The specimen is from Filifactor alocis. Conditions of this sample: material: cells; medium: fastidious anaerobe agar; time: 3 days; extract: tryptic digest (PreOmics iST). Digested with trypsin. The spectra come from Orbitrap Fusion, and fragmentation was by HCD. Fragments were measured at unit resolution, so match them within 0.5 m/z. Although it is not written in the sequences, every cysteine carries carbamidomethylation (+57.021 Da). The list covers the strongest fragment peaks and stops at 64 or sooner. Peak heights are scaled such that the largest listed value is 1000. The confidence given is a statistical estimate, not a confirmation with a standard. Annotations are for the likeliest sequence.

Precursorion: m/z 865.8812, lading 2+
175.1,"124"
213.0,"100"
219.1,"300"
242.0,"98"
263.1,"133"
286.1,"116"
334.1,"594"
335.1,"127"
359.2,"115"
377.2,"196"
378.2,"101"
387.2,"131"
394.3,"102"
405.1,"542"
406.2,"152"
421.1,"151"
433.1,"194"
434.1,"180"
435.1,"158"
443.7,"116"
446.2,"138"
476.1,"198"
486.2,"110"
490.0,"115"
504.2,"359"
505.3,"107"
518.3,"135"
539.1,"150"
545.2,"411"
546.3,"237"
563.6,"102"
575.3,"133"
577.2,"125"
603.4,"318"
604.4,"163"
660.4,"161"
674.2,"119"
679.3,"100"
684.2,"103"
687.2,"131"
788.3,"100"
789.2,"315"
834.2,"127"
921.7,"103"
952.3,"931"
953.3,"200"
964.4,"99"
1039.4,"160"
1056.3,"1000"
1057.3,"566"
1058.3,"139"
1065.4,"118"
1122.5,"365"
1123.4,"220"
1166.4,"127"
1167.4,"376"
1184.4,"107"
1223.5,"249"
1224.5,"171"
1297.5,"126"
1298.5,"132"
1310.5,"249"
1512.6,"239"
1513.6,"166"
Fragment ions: 175.1 -> y1; 219.1 -> b2; 286.1 -> y2-H2O; 334.1 -> b3; 421.1 -> b4; 545.2 -> y5; 603.4 -> y11-H2O(2+); 660.4 -> y6; 789.2 -> y7; 952.3 -> y8; 953.3 -> y8 13C; 1065.4 -> y9; 1122.5 -> y10; 1123.4 -> y10 13C; 1223.5 -> y11; 1224.5 -> y11 13C; 1310.5 -> y12; 1512.6 -> y14; 1513.6 -> y14 13C
Best candidate: AM[+15.9949]DSSTGIYEDGLAER (confidence 99%)
Molecular formula: C70H111N19O30S
Calculated monoisotopic mass: 1729.7465 Da
Cleavages seen: 11 of 15
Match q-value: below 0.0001
From protein: Anaerobic ribonucleoside-triphosphate reductase (nrdD, D6GQE0)
Protein's organism: Filifactor alocis
Observed mass: 1729.748 Da
Order not shown by the fragments: A1-M2, G12-E15